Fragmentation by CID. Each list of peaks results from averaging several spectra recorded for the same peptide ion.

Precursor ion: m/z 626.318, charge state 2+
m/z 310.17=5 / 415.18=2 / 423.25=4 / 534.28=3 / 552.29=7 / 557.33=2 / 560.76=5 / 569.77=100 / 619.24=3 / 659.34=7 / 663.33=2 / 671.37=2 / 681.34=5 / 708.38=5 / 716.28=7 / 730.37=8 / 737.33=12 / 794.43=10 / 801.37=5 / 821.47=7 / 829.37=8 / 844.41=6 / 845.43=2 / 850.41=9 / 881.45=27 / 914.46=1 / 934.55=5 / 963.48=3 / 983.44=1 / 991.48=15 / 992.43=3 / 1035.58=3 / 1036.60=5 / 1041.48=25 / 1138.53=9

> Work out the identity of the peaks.
y2 at 310.17, y3 at 423.25, y4-18 at 534.28, y4 at 552.29, y9-18^2+ at 560.76, y9^2+ at 569.77, y5-18 at 663.33, y5 at 681.34, int. PC[Carbamidomethyl]SLEE at 716.28, y6 at 794.43, a7 at 801.37, b7 at 829.37, y7 at 881.45, y8 at 1041.48, y9 at 1138.53

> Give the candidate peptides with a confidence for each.
LPC[Carbamidomethyl]SLEELYK, almost certain

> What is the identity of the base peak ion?
m/z 569.77 is y9^2+: the last 9 residues (PCSLEELYK), charge 2+.

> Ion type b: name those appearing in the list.
b7.

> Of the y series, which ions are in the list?
y2, y3, y4, y5, y6, y7, y8 and y9.

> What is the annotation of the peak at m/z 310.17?
Identity of m/z 310.17: y2 - the last 2 residues (YK), charge 1+.